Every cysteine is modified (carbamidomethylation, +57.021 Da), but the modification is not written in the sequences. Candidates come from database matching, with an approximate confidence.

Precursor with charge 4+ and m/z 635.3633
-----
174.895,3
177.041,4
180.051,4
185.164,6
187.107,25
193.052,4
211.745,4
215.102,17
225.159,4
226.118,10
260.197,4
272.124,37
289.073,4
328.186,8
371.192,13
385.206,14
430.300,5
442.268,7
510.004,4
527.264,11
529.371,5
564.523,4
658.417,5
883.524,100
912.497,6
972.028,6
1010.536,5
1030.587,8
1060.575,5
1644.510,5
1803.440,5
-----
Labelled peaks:
* 260.197 = y2
* 430.300 = y4
* 529.371 = y5
* 658.417 = y6
* 883.524 = y8
* 442.268 = y8²⁺
* 1030.587 = y9
* 385.206 = b4
* 1010.536 = b9
* 187.107 = internal-VD-CO
* 215.102 = internal-VD
* 226.118 = internal-PQ
* 272.124 = internal-GVD
* 328.186 = internal-DVI
* 371.192 = internal-GVDV
* 527.264 = internal-IFEH
Peptide: LGVDVIFEHIGKTVFPQEVGLLK (confidence 90%)
Mods: none
Elemental formula: C120H192N28O32
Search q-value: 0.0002
Source protein: Putative NAD-dependent alcohol dehydrogenase (NVIE_018980, A0A060HSL0)
Residues: 255-277
Protein's organism: Nitrososphaera viennensis

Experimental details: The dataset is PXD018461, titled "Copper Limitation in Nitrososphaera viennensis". Sample organism: Nitrososphaera viennensis EN76. Digestion of the proteins employed trypsin. Mass spectrometer used: Q Exactive Plus. Peaks come from MaxQuant's processed lists, in which most multiply charged fragments are given as 1+.